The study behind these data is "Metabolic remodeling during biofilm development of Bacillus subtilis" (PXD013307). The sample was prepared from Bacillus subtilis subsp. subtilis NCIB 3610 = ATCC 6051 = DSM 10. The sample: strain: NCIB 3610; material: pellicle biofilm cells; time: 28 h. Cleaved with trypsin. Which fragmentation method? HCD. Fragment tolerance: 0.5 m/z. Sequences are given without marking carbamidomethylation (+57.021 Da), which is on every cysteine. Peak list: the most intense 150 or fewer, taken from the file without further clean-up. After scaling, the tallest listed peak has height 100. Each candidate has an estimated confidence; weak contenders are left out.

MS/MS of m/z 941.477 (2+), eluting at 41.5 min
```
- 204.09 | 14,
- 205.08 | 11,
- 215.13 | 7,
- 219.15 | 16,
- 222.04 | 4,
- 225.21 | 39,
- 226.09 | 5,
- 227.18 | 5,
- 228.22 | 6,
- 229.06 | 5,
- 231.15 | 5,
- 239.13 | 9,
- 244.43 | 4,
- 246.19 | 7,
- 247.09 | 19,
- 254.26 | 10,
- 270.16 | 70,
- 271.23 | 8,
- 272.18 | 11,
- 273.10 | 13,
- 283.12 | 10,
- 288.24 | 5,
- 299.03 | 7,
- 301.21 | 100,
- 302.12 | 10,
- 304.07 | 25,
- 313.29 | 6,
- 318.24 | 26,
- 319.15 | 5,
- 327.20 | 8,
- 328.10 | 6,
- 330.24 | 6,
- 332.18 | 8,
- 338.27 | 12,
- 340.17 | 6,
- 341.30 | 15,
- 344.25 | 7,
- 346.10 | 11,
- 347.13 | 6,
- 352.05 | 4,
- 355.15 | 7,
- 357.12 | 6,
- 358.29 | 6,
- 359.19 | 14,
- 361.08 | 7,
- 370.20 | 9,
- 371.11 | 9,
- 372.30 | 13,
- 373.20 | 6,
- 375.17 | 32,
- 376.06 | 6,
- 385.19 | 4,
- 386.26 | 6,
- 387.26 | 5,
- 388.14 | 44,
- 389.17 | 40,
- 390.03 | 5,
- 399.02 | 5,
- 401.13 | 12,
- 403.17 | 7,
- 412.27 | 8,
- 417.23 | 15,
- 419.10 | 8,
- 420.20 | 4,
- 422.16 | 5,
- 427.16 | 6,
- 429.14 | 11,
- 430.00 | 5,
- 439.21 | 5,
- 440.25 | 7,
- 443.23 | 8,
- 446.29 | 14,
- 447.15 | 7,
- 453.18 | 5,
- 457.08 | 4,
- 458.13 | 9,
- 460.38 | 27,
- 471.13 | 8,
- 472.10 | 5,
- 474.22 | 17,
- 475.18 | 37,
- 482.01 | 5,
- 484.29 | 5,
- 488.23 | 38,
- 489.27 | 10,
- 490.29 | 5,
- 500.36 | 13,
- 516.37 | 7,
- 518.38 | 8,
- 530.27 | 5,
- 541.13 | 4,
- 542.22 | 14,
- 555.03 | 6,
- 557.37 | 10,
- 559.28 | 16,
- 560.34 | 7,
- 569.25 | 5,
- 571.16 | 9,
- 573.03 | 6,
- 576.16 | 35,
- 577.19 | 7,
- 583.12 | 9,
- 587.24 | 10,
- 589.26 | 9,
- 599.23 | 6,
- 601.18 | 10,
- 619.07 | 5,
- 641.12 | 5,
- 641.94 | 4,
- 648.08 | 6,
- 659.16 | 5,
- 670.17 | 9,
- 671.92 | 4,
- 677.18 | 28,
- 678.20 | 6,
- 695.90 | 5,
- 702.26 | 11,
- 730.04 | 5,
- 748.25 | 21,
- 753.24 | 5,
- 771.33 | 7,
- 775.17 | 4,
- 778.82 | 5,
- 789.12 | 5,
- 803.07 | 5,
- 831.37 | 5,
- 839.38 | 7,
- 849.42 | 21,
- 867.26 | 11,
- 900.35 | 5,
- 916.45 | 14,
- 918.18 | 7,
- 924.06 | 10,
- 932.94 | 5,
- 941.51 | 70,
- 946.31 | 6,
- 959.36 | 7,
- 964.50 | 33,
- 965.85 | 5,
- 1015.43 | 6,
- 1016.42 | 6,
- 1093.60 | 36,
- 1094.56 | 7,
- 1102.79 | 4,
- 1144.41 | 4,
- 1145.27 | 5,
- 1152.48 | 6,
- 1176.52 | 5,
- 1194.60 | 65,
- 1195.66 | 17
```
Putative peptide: VAVFGLTTEDTATTSSPGK [very strong, 99%]
Modified residues: none | Formula: C81H132N20O31 | Protein: Trifunctional nucleotide phosphoesterase protein YfkN (yfkN, O34313)
Identified fragments: 204.09 y2 | 301.21 y3 | 388.14 y4 | 475.18 y5 | 576.16 y6 | 677.18 y7 | 748.25 y8 | 849.42 y9 | 964.50 y10 | 1093.60 y11 | 1194.60 y12 | 270.16 b3 | 417.23 b4 | 474.22 b5 | 587.24 b6 | 283.12 y3-H2O | 370.20 y4-H2O | 371.11 y4-NH3 | 458.13 y5-NH3 | 831.37 y9-H2O | 1176.52 y12-H2O | 569.25 b6-H2O | 771.33 b8-H2O | 1015.43 b10-H2O | 446.29 a5 | 559.28 a6 or y6-NH3 | 577.19 y6 M+1 | 678.20 y7 M+1 | 1094.56 y11 M+1 | 1195.66 y12 M+1